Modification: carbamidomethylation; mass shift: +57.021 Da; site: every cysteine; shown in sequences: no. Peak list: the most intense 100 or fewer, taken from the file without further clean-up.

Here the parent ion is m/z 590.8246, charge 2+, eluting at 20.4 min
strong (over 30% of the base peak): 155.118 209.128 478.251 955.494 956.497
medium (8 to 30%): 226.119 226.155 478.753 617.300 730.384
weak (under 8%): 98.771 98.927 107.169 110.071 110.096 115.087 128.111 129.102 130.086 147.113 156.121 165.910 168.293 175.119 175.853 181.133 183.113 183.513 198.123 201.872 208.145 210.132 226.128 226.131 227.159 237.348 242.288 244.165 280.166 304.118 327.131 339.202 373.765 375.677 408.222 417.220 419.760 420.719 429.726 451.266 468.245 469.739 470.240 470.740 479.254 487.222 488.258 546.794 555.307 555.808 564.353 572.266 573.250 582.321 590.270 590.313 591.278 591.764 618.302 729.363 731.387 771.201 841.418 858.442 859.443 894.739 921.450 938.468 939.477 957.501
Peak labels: nothing assigned
Ranked matches: no peptide assigned
Observed mass: 1179.635 Da

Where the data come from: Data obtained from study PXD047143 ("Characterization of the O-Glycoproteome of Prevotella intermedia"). Source species: Prevotella intermedia ATCC 25611 = DSM 20706. Sample details: strain: ATCC 25611. Digestion: trypsin. Tandem mass spectra were obtained on Orbitrap Fusion Lumos.